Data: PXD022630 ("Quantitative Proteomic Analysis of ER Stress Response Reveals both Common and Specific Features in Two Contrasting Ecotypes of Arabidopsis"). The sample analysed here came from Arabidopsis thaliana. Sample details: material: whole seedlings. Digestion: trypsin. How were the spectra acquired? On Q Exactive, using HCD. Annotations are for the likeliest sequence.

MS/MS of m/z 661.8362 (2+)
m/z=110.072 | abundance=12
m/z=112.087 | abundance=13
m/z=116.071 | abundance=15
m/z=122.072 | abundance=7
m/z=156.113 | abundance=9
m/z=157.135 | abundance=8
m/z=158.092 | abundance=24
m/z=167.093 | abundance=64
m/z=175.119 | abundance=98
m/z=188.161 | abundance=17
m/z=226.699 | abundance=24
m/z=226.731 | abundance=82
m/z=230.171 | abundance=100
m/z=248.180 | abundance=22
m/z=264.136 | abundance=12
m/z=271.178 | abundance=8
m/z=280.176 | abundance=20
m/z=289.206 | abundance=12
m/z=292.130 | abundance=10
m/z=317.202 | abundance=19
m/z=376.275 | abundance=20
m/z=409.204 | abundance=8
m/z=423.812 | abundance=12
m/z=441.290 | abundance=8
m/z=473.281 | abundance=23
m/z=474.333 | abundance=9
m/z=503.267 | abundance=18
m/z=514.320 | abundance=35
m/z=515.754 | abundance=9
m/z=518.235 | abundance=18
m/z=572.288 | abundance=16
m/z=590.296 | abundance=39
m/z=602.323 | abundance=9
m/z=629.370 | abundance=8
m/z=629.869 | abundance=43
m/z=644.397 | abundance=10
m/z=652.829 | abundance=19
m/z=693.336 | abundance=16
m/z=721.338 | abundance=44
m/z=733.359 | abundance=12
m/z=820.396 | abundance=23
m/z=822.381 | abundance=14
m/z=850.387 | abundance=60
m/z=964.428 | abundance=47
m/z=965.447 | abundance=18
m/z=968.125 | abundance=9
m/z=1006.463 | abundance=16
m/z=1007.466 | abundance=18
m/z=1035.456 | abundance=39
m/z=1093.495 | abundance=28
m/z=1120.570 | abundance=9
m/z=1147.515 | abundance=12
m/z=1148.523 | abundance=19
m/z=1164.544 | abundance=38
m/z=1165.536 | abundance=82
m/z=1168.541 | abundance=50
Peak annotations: y1+ (175.119), y4+ (473.281), y5+ (602.323), y6+ (733.359), y7+ (820.396), y9+ (1006.463), b1+ (317.202), b3+ (503.267), b4+ (590.296), b5+ (721.338), b6+ (850.387), b7+ (964.428), b8+ (1035.456), b9+ (1148.523), y1-NH3+ (158.092), y2-NH3+ (271.178), b4-H2O+ (572.288), a1+ (289.206), a5+ (693.336), a6+ (822.381), a8+ (1007.466), precursor-H2O++ (652.829), imm R-NH3 (112.087), cleaved tag (230.171), b7+ iso1 (965.447)
Top candidate: [TMT6plex]-SGESMENALR
Reliability: 0.99
Elemental formula: C50[13C]4H92N15[15N]O20S; Error: +6.0 ppm; Share of listed intensity explained: 51%; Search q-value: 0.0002; Observed mass: 1321.658 Da; Order not fixed by the main ion series: G2-E3